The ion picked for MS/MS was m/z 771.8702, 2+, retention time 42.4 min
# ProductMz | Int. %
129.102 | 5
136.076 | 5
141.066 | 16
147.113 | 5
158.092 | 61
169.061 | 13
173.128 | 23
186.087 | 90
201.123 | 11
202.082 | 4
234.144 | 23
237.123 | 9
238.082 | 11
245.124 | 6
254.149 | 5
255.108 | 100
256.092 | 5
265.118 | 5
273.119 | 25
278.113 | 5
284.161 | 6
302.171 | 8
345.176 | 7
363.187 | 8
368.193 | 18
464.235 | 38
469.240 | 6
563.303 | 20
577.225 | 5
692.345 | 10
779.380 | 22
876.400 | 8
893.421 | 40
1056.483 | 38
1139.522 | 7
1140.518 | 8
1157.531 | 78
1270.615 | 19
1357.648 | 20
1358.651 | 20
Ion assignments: {"129.10": "y1-H2O", "136.08": "imm(Y)", "147.11": "y1", "158.09": "a2", "169.06": "b2-NH3", "173.13": "SI-CO internal", "186.09": "b2", "201.12": "SI internal", "202.08": "NS internal", "234.14": "y2", "237.12": "TY-CO internal", "245.12": "a3", "255.11": "b3-H2O", "256.09": "b3-NH3", "265.12": "TY internal", "273.12": "b3", "278.11": "YN internal", "284.16": "SIT-H2O internal", "302.17": "SIT internal", "345.18": "y3-H2O", "363.19": "y3", "368.19": "b4-H2O", "464.24": "y4", "469.24": "b5-H2O", "563.30": "y5", "692.35": "y6", "779.38": "y7", "876.40": "y8-NH3", "893.42": "y8", "1056.48": "y9", "1139.52": "y10-H2O", "1140.52": "y10-H2O+i", "1157.53": "y10", "1270.62": "y11", "1357.65": "y12", "1358.65": "y12+i"}
Best match: NASITYNSEVTESK (99%)
Formula: C64H103N17O27; Calculated monoisotopic mass: 1541.7209 Da; Precursor mass error: +3.2 ppm; Explained intensity: 95%; Source protein: Kinesin-like protein KIF20B isoform X1 (LOC113499871, A0A7E5W7P1); Precursor neutral mass: 1541.726 Da

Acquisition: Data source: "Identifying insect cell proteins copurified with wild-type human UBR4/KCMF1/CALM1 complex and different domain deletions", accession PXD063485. The sample material stems from Trichoplusia ni. Conditions of this sample: strain: High Five cells; material: purified recombinant human UBR4/KCMF1/CALM1 complex with copurified insect proteins; extract: HisTrap affinity and size-exclusion purification. Digestion was done with trypsin. Setup: Orbitrap Exploris 480, HCD.